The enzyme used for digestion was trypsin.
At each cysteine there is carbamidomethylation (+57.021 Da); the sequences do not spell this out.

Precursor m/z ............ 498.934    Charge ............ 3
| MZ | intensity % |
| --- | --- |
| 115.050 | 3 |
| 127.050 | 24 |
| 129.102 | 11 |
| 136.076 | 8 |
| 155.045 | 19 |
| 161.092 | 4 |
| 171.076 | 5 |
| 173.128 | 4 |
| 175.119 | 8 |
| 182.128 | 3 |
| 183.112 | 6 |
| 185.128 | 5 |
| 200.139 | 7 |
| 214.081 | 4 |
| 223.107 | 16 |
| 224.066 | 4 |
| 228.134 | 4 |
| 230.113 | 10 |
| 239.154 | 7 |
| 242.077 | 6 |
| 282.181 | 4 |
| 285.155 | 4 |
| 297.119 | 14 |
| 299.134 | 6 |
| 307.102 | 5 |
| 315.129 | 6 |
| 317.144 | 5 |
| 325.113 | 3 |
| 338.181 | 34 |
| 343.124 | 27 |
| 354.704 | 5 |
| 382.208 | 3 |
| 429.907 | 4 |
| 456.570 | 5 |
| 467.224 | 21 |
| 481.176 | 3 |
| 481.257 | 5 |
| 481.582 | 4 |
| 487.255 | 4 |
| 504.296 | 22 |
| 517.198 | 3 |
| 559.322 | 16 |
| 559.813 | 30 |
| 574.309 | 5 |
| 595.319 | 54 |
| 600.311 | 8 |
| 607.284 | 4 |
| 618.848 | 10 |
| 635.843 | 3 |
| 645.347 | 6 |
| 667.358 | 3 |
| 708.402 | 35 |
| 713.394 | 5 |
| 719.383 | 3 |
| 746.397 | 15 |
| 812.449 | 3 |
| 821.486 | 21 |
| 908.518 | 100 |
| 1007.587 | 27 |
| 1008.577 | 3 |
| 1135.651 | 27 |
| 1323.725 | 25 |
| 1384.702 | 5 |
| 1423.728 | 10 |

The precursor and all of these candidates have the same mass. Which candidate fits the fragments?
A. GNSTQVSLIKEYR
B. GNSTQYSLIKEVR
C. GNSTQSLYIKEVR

A - GNSTQVSLIKEYR.

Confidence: firm, 99%
Fragment matches:
136.076 → imm Y
155.045 → b(2)-NH3
175.119 → y(1)
200.139 → internal QV-CO
228.134 → internal QV
230.113 → internal TQ
242.077 → b(3)-NH3
299.134 → internal STQ-H2O
317.144 → internal STQ
338.181 → y(2)
343.124 → b(4)-NH3
354.704 → y(5) 2+
467.224 → y(3)
504.296 → y(8) 2+
559.322 → y(9)-H2O 2+
559.813 → y(9)-NH3 2+
595.319 → y(4)
618.848 → y(10) 2+
708.402 → y(5)
719.383 → y(12) 2+
821.486 → y(6)
908.518 → y(7)
1007.587 → y(8)
1135.651 → y(9)
1323.725 → y(11)